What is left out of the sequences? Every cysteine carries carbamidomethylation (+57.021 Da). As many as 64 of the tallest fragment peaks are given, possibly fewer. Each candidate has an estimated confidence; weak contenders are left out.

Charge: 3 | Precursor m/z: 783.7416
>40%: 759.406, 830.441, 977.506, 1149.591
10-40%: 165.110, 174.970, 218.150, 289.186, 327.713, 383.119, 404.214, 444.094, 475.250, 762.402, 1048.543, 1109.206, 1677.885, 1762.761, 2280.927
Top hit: KM(ox)LADLAVNDLTAFNQLADAAK (confidence 0.90)
Modified residues: oxidation on M2; Share of listed intensity explained: 68%; Backbone bonds with an ion: 9 of 21; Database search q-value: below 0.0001; Species: Bacillus subtilis; Residues whose order the peaks leave open: K1-A7, V8-L11, N15-L17, A21-K22
Fragment assignments: 1149.591 (y11), 759.406 (b7), 977.506 (y9), 830.441 (y8), 1048.543 (y10), 404.214 (y4), 475.250 (y5), 218.150 (y2), 289.186 (y3)

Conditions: Species in the dataset: Escherichia coli and Bacillus subtilis subsp. subtilis 6051-HGW. Recorded for this sample: strain: ATCC 6051; material: cells; medium: Bacillus minimal medium with glucose; treatment: glucose-2-13C labeling; dose: 0% 13C2 glucose (natural abundance). Enzymatic digestion was performed using trypsin. Tandem mass spectra were obtained on Q Exactive Plus by means of HCD fragmentation.